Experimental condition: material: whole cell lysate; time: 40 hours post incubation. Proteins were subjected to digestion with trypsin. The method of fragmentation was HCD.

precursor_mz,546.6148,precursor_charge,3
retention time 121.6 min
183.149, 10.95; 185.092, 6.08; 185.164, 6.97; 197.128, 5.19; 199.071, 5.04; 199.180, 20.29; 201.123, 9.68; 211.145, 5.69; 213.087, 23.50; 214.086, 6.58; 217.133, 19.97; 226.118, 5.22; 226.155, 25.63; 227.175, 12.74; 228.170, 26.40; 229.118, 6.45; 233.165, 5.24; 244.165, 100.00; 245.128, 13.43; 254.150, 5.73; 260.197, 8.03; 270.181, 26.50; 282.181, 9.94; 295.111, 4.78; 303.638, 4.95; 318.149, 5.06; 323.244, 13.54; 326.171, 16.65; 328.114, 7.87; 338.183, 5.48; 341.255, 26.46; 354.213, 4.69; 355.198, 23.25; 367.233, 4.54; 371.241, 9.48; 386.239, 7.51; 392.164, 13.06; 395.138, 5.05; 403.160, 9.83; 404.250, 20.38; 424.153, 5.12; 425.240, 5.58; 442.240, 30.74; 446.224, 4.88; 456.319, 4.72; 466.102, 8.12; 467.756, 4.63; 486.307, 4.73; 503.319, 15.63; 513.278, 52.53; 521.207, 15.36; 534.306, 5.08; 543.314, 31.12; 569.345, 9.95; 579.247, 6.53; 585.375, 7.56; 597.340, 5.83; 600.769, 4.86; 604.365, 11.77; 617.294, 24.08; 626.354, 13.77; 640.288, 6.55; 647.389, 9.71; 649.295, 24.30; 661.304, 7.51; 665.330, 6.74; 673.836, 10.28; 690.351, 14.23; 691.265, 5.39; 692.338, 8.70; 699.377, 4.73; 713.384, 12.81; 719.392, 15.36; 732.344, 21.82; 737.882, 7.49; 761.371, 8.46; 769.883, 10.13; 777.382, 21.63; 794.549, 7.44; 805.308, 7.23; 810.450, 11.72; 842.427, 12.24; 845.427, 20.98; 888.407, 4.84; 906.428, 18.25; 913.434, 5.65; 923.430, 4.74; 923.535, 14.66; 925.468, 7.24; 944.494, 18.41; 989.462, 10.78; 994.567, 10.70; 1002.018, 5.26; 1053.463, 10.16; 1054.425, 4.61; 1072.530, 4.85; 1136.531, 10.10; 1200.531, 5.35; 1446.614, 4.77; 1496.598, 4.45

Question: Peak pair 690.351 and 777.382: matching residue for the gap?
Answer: The observed gap, 87.031, agrees with the residue mass of serine (S), 87.032.

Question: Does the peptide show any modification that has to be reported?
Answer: Yes, it has oxidation on M6 and oxidation on M9.

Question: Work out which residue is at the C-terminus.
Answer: Lysine, K.

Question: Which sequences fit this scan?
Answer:
- VKLPFM[Oxidation]ESM[Oxidation]GLEPK (99%)

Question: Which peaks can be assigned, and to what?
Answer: 211.145: b2-NH3 | 226.155: y2-H2O | 228.170: b2 | 244.165: y2 | 318.149: M[Oxidation]GL internal | 323.244: b3-H2O | 341.255: b3 | 355.198: y3-H2O | 392.164: PFM[Oxidation] internal | 424.153: FM[Oxidation]E internal | 486.307: KLPF internal | 521.207: PFM[Oxidation]E internal | 543.314: y5 | 585.375: b5 | 600.769: y10^2+ | 617.294: y11-CH4SO^2+ | 626.354: y6-CH4SO | 640.288: y11-H2O^2+ | 649.295: y11^2+ | 690.351: y6 | 713.384: y7-CH4SO | 737.882: y13-CH4SO^2+ | 761.371: y13-NH3^2+ | 769.883: y13^2+ | 777.382: y7 | 842.427: y8-CH4SO | 888.407: y8-H2O | 906.428: y8 | 989.462: y9-CH4SO | 1053.463: y9 | 1136.531: y10-CH4SO | 1200.531: y10

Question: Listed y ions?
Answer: y2, y5, y6, y7, y8, y9, y10, y11 and y13.

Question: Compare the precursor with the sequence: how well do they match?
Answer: Against the calculated m/z of 546.6141, the error is +1.3 ppm.

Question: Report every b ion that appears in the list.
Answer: b2, b3 and b5.

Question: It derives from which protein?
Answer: arsenite-transporting ATPase (CT0980, Q8KDR5), residues 335 to 348.